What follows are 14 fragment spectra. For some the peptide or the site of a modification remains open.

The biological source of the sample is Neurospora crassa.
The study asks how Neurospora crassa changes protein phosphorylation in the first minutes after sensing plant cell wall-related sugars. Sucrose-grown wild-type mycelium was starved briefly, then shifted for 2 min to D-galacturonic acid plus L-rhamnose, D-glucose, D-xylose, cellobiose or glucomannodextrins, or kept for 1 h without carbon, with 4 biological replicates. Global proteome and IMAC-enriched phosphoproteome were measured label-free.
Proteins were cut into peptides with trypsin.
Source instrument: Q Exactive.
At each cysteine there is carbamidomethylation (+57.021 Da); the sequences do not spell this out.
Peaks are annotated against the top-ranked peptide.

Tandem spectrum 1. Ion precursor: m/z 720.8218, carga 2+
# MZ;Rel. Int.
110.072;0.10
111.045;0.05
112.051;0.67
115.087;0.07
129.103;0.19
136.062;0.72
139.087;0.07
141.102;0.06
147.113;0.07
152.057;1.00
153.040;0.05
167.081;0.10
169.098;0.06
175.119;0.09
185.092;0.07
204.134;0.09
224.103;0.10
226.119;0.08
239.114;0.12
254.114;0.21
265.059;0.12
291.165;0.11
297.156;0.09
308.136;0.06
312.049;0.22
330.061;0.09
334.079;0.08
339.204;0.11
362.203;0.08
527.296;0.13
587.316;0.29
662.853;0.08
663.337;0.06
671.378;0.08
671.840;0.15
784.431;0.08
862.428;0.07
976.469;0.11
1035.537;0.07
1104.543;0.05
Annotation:
* 129.103 = y1-H2O
* 147.113 = y1
* 167.081 = b2-H3PO4
* 204.134 = y2
* 254.114 = b3-H3PO4
* 265.059 = b2
* 291.165 = y3
* 297.156 = internal PQA
* 334.079 = b3-H2O
* 362.203 = y4
* 587.316 = y6
* 671.840 = precursor-H3PO4++
* 862.428 = y9
* 976.469 = y10
Best candidate: S[Phospho]PSLNSSTPQASGK
ID confidence: 0.90
Other candidates: SPS[Phospho]LNSSTPQASGK (0.05)
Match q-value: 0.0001

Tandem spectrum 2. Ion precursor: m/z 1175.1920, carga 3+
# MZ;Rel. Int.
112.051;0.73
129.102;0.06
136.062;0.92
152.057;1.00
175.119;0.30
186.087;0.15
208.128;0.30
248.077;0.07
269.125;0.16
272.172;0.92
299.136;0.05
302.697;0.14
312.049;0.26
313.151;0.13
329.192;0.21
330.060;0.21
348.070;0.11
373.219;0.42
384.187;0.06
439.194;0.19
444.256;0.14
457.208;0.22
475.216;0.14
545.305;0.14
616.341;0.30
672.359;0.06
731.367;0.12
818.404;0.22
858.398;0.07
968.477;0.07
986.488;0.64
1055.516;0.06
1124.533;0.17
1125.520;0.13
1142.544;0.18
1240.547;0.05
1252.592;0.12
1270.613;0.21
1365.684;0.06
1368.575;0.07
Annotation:
* 175.119 = y1
* 186.087 = internal NA
* 272.172 = y2
* 299.136 = b4-H2O
* 313.151 = internal PTN
* 373.219 = y3
* 384.187 = internal PTNA
* 444.256 = y4
* 457.208 = b6-H2O
* 475.216 = b6
* 545.305 = y5
* 616.341 = y6
* 731.367 = y7
* 818.404 = y8
* 858.398 = b10
* 968.477 = y10-H2O
* 986.488 = y10
* 1055.516 = y11-H3PO4
* 1142.544 = precursor-H3PO4+++
* 1270.613 = y14-H3PO4
* 1368.575 = y14
Best candidate: AASSGTPTNAGANTNANANANATIGASS[Phospho]PASDATATPR
ID confidence: 0.85
Other candidates: none in contention

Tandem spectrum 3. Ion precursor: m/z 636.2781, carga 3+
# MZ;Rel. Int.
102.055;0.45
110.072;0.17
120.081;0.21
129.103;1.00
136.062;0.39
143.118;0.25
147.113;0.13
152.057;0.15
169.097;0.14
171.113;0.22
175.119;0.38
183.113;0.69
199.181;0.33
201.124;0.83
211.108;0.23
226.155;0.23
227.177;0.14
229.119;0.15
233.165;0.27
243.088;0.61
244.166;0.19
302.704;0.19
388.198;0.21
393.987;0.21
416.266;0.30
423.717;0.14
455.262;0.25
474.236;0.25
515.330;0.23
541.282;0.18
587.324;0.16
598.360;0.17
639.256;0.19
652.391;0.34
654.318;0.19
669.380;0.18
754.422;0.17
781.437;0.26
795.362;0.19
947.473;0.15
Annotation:
* 102.055 = a1
* 110.072 = imm H
* 175.119 = y1
* 201.124 = a2
* 211.108 = b2-H2O
* 229.119 = b2
* 416.266 = y3
* 515.330 = y4
* 652.391 = y5
* 654.318 = y12-H3PO4++
* 781.437 = y6
Best candidate: EVEGSGS[Phospho]GDEVEHVLQR
ID confidence: 0.70
Other candidates: EVEGS[Phospho]GSGDEVEHVLQR (0.20)

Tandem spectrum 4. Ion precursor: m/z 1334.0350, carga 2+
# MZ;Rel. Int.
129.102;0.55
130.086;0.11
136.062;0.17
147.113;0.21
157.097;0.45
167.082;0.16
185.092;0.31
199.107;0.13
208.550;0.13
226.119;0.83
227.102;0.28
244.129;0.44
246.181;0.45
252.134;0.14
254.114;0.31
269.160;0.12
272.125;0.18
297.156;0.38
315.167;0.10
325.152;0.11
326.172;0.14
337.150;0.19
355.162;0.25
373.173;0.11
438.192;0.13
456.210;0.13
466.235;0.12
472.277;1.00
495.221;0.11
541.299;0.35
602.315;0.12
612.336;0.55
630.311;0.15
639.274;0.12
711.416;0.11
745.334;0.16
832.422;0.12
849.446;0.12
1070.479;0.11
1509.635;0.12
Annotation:
* 129.102 = a2
* 130.086 = y1-NH3
* 147.113 = y1
* 157.097 = b2
* 167.082 = internal PS-H2O
* 185.092 = internal PS
* 199.107 = internal PE-CO
* 226.119 = b3-H2O
* 227.102 = internal PE
* 244.129 = b3
* 246.181 = y2
* 254.114 = internal PSS-H2O
* 272.125 = internal PSS
* 297.156 = b4-H2O
* 315.167 = b4
* 326.172 = internal PEV
* 373.173 = internal PSST
* 472.277 = y4
* 541.299 = y5-H3PO4
* 612.336 = y6-H3PO4
* 639.274 = y5
Best candidate: GVSAPSSTTGVDADDDES[Phospho]SVAS[Phospho]PEVK
ID confidence: 0.30
Other candidates: GVSAPSSTTGVDADDDESS[Phospho]VAS[Phospho]PEVK (0.15); GVSAPSS[Phospho]TTGVDADDDESSVAS[Phospho]PEVK (0.10); GVSAPS[Phospho]STTGVDADDDESSVAS[Phospho]PEVK (0.10)

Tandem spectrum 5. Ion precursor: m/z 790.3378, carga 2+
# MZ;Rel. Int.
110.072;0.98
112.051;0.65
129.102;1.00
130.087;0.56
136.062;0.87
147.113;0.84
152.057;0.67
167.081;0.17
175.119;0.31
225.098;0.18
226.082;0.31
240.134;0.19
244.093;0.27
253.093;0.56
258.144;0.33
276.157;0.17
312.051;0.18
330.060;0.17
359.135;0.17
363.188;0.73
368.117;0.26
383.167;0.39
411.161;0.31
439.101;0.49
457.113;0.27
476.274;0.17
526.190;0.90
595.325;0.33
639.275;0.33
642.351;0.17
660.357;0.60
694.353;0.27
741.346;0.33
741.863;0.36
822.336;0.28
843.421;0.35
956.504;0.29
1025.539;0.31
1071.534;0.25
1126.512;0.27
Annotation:
* 110.072 = imm H
* 129.102 = y1-H2O
* 130.087 = y1-NH3
* 147.113 = y1
* 225.098 = internal DH-CO
* 253.093 = internal DH
* 258.144 = y2-H2O
* 276.157 = y2
* 363.188 = y3
* 383.167 = a4
* 411.161 = b4
* 476.274 = y4
* 526.190 = b5
* 639.275 = b6
* 642.351 = y6-H2O
* 660.357 = y6
* 741.346 = precursor-H3PO4++
* 822.336 = b9-H3PO4
* 843.421 = y9-H3PO4
* 956.504 = y10-H3PO4
* 1071.534 = y11-H3PO4
Best candidate: SADHDLGGS[Phospho]PSLSEK
ID confidence: 0.99
Other candidates: none in contention
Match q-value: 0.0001

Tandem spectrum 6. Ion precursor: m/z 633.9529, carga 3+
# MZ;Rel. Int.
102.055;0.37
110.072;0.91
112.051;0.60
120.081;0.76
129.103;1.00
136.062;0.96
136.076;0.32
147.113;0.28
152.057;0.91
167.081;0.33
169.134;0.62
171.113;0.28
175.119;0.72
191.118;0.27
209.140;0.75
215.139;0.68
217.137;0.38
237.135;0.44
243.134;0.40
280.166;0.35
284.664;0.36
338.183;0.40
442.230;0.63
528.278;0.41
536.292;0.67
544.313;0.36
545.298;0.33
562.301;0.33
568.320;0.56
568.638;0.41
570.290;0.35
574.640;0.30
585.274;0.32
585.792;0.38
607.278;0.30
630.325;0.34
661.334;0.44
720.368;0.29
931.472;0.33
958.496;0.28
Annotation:
* 175.119 = y1
* 528.278 = y11++
* 562.301 = y6
* 958.496 = y10
Best candidate: S[Phospho]RTRS[Phospho]PPPLADAATGSR
ID confidence: 0.60
Other candidates: SRT[Phospho]RS[Phospho]PPPLADAATGSR (0.20); S[Phospho]RT[Phospho]RSPPPLADAATGSR (0.10)

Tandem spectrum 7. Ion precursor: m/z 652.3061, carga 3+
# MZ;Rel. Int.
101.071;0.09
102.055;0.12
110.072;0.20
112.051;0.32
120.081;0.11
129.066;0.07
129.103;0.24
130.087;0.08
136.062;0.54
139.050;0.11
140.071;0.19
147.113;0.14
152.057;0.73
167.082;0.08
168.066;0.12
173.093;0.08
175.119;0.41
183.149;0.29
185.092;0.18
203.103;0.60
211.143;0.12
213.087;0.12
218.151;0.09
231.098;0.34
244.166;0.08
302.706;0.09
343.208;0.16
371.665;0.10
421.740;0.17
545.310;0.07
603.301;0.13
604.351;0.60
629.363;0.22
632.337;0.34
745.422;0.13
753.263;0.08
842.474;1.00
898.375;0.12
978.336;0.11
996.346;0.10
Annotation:
* 101.071 = imm Q
* 102.055 = imm E
* 175.119 = y1
* 371.665 = b8-H3PO4++
* 421.740 = y7++
* 545.310 = y4
* 632.337 = y5
* 745.422 = y6
* 753.263 = b7
* 842.474 = y7
* 996.346 = b10-H2O
Best candidate: RNNS[Phospho]SGGSSSVPLSQIER
ID confidence: 0.40
Other candidates: RNNSS[Phospho]GGSSSVPLSQIER (0.35); RNNSSGGS[Phospho]SSVPLSQIER (0.10)

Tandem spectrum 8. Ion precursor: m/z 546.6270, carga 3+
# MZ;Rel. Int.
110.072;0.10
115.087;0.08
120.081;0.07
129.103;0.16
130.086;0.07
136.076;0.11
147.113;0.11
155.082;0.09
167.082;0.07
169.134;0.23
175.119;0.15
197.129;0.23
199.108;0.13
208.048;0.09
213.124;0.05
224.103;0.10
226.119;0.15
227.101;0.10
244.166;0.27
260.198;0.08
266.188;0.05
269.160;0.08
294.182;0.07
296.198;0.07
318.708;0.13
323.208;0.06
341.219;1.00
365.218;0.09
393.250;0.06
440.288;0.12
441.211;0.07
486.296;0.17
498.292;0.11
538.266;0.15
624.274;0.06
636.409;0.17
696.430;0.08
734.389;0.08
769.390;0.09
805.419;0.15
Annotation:
* 129.103 = y1-H2O
* 130.086 = y1-NH3
* 147.113 = y1
* 169.134 = internal PV-CO
* 197.129 = internal PV
* 244.166 = y2
* 294.182 = internal PPV
* 296.198 = internal VPV
* 318.708 = y6++
* 323.208 = y3-H2O
* 341.219 = y3
* 365.218 = internal PPVA
* 393.250 = internal PVVP
* 440.288 = y4
* 441.211 = b5-H3PO4
* 538.266 = b6-H3PO4
* 636.409 = y6
* 734.389 = b8-H3PO4
* 805.419 = b9-H3PO4
Best candidate: AGTQT[Phospho]PPVAVPVVPPK
ID confidence: 0.95
Other candidates: AGT[Phospho]QTPPVAVPVVPPK (0.05)

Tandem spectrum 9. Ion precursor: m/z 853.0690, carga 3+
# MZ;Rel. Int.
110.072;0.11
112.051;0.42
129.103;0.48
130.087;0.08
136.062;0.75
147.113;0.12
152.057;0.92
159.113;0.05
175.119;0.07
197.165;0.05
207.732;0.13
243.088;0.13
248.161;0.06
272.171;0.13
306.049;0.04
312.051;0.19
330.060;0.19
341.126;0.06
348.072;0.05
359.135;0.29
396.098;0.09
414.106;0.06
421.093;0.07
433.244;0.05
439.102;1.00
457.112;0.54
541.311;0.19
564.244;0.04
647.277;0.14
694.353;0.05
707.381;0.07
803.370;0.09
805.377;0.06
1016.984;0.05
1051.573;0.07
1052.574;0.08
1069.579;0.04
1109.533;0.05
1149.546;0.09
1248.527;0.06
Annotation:
* 129.103 = y1-H2O
* 130.087 = y1-NH3
* 147.113 = y1
* 248.161 = y2
* 433.244 = y4
* 1109.533 = y22-H3PO4++
Best candidate: KLSVSGNNEQARDSGAETS[Phospho]INATK
ID confidence: 0.15
Other candidates: KLSVS[Phospho]GNNEQARDSGAETSINATK (0.10); KLS[Phospho]VSGNNEQARDSGAETSINATK (0.10); KLSVSGNNEQARDSGAET[Phospho]SINATK (0.10)

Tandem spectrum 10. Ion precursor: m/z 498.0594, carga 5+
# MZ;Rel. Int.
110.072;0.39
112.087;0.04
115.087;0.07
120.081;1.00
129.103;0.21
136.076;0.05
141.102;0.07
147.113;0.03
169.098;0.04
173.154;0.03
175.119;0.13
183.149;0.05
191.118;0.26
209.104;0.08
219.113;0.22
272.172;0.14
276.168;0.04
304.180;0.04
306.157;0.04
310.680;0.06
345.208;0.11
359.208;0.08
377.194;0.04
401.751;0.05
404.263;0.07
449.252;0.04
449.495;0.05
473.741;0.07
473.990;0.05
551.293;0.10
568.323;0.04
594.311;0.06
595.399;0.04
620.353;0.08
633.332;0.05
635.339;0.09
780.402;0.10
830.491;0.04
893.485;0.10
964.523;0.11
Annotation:
* 110.072 = imm H
* 112.087 = imm R-NH3
* 120.081 = imm F
* 141.102 = internal AP-CO
* 169.098 = internal AP
* 175.119 = y1
* 191.118 = a2
* 209.104 = internal AH
* 219.113 = b2
* 276.168 = y2
* 306.157 = internal PAH
* 377.194 = internal PAHA
* 404.263 = y3
* 551.293 = y9++
* 633.332 = y5
* 635.339 = y11++
* 780.402 = y6
* 893.485 = y7
* 964.523 = y8
Best candidate: FAAPSRPLS[Phospho]PLPAHALFNDKTR
ID confidence: 0.80
Other candidates: FAAPS[Phospho]RPLSPLPAHALFNDKTR (0.10)

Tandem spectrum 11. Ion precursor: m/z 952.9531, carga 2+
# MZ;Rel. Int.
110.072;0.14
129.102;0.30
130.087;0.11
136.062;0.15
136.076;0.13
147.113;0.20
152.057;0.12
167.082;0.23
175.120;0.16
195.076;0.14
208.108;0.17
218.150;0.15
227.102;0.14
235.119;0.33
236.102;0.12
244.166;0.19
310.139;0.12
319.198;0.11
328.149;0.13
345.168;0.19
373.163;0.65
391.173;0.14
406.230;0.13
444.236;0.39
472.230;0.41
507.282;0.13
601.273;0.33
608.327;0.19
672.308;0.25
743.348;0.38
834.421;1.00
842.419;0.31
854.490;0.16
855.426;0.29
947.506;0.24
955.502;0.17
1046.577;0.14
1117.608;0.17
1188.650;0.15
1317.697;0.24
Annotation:
* 110.072 = imm H
* 129.102 = y1-H2O
* 130.087 = y1-NH3
* 147.113 = y1
* 218.150 = y2
* 310.139 = internal PET-H2O
* 319.198 = y3
* 328.149 = internal PET
* 391.173 = b4-H3PO4
* 406.230 = y4
* 507.282 = y5
* 608.327 = y6
* 834.421 = y8
* 947.506 = y9
* 1046.577 = y10
* 1117.608 = y11
* 1188.650 = y12
* 1317.697 = y13
Best candidate: S[Phospho]SPHVEAAVIPETTSTAK
ID confidence: 0.55
Other candidates: SS[Phospho]PHVEAAVIPETTSTAK (0.45)

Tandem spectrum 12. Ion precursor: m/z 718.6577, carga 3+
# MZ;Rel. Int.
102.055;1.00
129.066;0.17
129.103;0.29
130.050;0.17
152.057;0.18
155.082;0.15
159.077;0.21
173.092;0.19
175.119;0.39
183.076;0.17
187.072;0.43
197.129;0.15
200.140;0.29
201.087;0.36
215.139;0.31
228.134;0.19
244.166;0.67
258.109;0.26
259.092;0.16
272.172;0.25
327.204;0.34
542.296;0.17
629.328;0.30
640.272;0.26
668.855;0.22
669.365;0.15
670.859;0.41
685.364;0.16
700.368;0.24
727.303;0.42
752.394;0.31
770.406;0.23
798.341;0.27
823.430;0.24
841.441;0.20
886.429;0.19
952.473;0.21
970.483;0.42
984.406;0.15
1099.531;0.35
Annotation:
* 102.055 = a1
* 129.066 = internal AG
* 129.103 = y1-H2O
* 159.077 = internal AS
* 173.092 = internal EA-CO
* 183.076 = internal EA-H2O
* 187.072 = internal GE
* 201.087 = internal EA
* 215.139 = a2
* 244.166 = y2
* 258.109 = internal EAG
* 259.092 = internal EE
* 327.204 = y3-H3PO4
* 542.296 = y6-H3PO4
* 629.328 = y7-H3PO4
* 640.272 = y6
* 700.368 = y8-H3PO4
* 727.303 = y7
* 752.394 = b6-H2O
* 770.406 = b6
* 798.341 = y8
* 823.430 = b7-H2O
* 841.441 = b7
* 886.429 = y10-H3PO4
* 952.473 = b8-H2O
* 970.483 = b8
* 984.406 = y10
* 1099.531 = b9
Best candidate: EIERLEAEEAGEASGSAT[Phospho]PK
ID confidence: 0.95
Other candidates: none in contention
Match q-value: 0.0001

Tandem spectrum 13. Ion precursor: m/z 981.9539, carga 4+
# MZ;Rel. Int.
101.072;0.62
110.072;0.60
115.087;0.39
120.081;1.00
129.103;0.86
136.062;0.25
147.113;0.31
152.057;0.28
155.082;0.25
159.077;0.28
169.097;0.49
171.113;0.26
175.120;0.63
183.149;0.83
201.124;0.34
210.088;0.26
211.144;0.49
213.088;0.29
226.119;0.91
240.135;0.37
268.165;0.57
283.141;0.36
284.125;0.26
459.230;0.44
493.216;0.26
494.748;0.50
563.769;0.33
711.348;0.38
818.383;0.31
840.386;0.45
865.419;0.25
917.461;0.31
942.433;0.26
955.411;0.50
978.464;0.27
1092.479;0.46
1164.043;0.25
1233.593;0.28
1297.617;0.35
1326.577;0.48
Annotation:
* 101.072 = imm Q
* 110.072 = imm H
* 120.081 = imm F
* 155.082 = internal GP
* 159.077 = b2
* 169.097 = internal AP
* 171.113 = internal VA
* 175.120 = y1
* 183.149 = internal PL-CO
* 201.124 = internal SL
* 211.144 = internal PL
* 226.119 = internal PQ
* 268.165 = internal PLG
* 283.141 = internal GPQ
* 459.230 = y4-H2O
* 493.216 = b5-H3PO4
* 494.748 = b10-H3PO4++
* 711.348 = y6
* 818.383 = b8-H3PO4
* 840.386 = y7
* 865.419 = y23+++
* 917.461 = b9-H3PO4
* 942.433 = y16++
* 955.411 = y8
* 1092.479 = y9
* 1164.043 = y20++
* 1233.593 = b13-H3PO4
* 1297.617 = y23++
* 1326.577 = y11
Best candidate: SAS[Phospho]QHPVEVASSAPLGPQFATQQSLSFHDESFNSTR
ID confidence: 0.80
Other candidates: S[Phospho]ASQHPVEVASSAPLGPQFATQQSLSFHDESFNSTR (0.10)

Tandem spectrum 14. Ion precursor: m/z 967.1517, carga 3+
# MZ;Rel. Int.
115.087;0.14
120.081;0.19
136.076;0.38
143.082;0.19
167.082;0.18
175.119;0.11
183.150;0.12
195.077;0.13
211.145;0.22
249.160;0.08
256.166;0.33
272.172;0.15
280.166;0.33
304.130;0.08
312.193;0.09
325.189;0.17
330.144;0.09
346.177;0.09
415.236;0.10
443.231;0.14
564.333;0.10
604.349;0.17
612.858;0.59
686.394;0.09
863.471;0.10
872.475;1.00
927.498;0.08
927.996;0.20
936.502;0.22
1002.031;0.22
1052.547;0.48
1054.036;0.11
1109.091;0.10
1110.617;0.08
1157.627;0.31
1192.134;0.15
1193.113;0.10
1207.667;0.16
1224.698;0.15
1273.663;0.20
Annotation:
* 115.087 = a2
* 120.081 = imm F
* 136.076 = imm Y
* 143.082 = b2
* 175.119 = y1
* 183.150 = internal PI-CO
* 211.145 = internal PI
* 256.166 = b3
* 272.172 = y2
* 312.193 = internal PIT
* 346.177 = internal TFP
* 443.231 = internal PITM
* 564.333 = y10++
* 604.349 = y11-NH3++
* 612.858 = y11++
* 686.394 = y12++
* 863.471 = y16-H2O++
* 872.475 = y16++
* 927.498 = y17-H2O++
* 927.996 = y17-NH3++
* 936.502 = y17++
* 1002.031 = y18++
* 1052.547 = y19++
* 1109.091 = y20++
* 1110.617 = y10-NH3
* 1157.627 = y21++
* 1192.134 = y22-H3PO4++
* 1224.698 = y11
* 1273.663 = y23-H3PO4++
Best candidate: AALYS[Phospho]PITMQPSSTFPPISTITSRPR
ID confidence: 0.99
Other candidates: none in contention